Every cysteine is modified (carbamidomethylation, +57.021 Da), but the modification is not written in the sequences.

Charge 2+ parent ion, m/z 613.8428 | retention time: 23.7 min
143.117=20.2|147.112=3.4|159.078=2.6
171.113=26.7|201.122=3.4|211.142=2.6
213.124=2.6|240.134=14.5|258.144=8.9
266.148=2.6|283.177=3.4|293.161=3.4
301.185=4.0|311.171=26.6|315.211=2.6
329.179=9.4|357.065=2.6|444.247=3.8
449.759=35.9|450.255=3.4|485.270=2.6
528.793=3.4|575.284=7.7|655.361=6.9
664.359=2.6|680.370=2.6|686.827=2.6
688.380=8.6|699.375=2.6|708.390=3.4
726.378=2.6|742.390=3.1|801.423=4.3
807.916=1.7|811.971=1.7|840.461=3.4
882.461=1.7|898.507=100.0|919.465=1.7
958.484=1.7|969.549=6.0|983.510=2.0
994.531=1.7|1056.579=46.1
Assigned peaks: 147.112 y1 | 444.247 y4 | 575.284 y5 | 688.380 y6 | 898.507 y8 | 449.759 y8 2+ | 969.549 y9 | 485.270 y9 2+ | 1056.579 y10 | 528.793 y10 2+ | 171.113 b2 | 258.144 b3 | 329.179 b4 | 983.510 b10 | 240.134 b3-H2O | 311.171 b4-H2O | 143.117 a2 | 301.185 a4 | 159.078 internal SA | 201.122 internal IS | 211.142 internal PI
Candidates:
1. GISAPILMEAPK [almost certain]
PTMs: none; Formula: C55H95N13O16S; Monoisotopic mass: 1225.6740 Da; Precursor mass error: -2.4 ppm; Explained intensity: 84%; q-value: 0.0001

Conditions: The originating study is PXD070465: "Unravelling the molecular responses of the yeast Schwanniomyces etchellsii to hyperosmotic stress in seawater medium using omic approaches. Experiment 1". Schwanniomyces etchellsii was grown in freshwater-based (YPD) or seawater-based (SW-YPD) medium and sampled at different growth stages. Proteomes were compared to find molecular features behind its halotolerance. The protease used was trypsin. Spectra from TripleTOF 6600+.